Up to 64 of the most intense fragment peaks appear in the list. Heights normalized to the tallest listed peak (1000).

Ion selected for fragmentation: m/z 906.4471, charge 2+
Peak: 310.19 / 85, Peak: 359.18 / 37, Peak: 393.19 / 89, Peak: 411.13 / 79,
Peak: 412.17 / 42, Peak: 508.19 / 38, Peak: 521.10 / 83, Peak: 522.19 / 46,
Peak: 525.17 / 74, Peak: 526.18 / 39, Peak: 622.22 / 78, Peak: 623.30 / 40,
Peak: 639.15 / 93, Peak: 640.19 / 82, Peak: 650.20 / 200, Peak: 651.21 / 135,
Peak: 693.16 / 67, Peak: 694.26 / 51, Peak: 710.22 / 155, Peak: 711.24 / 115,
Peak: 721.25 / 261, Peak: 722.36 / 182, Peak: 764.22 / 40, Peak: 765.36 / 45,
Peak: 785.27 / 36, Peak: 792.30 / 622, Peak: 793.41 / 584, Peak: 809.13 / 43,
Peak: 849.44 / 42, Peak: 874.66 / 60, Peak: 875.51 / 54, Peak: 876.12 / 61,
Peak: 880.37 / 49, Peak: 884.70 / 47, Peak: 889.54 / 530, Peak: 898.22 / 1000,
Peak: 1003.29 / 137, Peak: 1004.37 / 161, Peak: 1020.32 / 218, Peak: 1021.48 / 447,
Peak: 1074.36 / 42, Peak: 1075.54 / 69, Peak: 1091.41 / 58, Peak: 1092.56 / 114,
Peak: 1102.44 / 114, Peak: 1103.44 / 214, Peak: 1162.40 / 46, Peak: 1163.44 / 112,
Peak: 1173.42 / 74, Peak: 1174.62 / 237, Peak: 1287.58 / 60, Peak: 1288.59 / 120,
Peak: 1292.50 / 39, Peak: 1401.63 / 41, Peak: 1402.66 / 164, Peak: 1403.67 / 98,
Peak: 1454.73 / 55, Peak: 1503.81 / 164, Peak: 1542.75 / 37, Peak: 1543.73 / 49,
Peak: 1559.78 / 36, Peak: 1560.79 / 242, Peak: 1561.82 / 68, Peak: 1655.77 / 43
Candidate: [TMT6plex]-YQEAAPNVANNTGPH
How sure: 99%
Monoisotopic mass: 1810.8801 Da; Precursor mass error: -0.3 ppm; Share of listed intensity explained: 49%; Bond coverage: 13 of 14; Source protein: Catenin delta-1 (CTNND1, O60716); Species: Homo sapiens; Precursor neutral mass: 1810.880 Da; Specificity: one end was not made by the enzyme
Identified fragments:
precursor-NH3(2+) 898.22
b5 792.30
b6 889.54
b4 721.25
y10 1020.32
b3 650.20
y7 710.22
b7 or y10-NH3 1003.29
b8 1102.44
y6 639.15
b1 393.19
y3 310.19
b2 521.10
y4 411.13
b9 1173.42
y5 525.17
b10 1287.58
y11 1091.41
y12 1162.40
y8 809.13
a5 764.22
y5-NH3 508.19
b13-NH3 1542.75
b13 1559.78

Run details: Material from Homo sapiens was analysed. Recorded for this sample: material: cells (streptavidin-enriched proximity-labeled proteins); genotype: doxycycline-inducible AT1R-APEX overexpression; extract: biotin-streptavidin enrichment; method: TMT multiplexed labeling, Orbitrap. The proteins had been digested by trypsin. Peptides were fragmented with CID. Expect fragment mass errors of up to 0.5 m/z.